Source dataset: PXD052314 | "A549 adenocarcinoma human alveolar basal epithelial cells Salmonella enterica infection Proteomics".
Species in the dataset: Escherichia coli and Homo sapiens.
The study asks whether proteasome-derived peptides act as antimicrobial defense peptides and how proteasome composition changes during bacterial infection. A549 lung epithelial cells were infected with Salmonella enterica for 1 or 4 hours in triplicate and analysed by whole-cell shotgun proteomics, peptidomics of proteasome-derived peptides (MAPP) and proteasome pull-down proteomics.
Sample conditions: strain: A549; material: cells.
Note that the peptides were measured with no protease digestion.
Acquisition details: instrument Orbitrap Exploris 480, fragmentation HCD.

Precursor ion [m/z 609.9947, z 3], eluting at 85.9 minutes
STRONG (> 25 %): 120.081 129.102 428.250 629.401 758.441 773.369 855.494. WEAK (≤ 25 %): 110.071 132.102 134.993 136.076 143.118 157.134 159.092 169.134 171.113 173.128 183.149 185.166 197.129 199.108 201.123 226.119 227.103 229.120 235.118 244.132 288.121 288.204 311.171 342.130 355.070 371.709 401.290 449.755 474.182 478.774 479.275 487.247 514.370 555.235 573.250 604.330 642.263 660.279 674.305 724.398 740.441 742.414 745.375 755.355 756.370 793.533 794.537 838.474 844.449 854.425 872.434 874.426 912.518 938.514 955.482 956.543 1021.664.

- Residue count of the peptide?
  Residue count: 16.

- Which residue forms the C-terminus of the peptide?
  Leucine or isoleucine [L/I].

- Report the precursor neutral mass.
  It comes to 1826.962 Da, via (m/z − 1.00728) × 3.

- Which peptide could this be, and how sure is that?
  DDDKVSIVTPEDILRL 99%

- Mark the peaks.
  132.102 [y_1]; 288.204 [y_2]; 401.290 [y_3]; 514.370 [y_4]; 629.401 [y_5]; 758.441 [y_6]; 855.494 [y_7]; 428.250 [y_7++]; 956.543 [y_8]; 478.774 [y_8++]; 474.182 [b_4]; 573.250 [b_5]; 660.279 [b_6]; 773.369 [b_7]; 872.434 [b_8]; 487.247 [b_9++]; 838.474 [y_7-NH3]; 555.235 [b_5-H2O]; 755.355 [b_7-H2O]; 854.425 [b_8-H2O]; 955.482 [b_9-H2O]; 745.375 [a_7]; 171.113 [internal-TP-CO]; 173.128 [internal-SI-CO]; 199.108 [internal-TP]; 201.123 [internal-SI]; 227.103 [internal-PE]; 229.120 [internal-DI]; 244.132 [internal-DK]; 342.130 [internal-PED]; 724.398 [internal-PEDILR]; 479.275 [y_8++ isotope]

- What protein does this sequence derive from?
  Ubiquitin carboxyl-terminal hydrolase 14 (USP14, P54578, Homo sapiens), residues 451 to 466.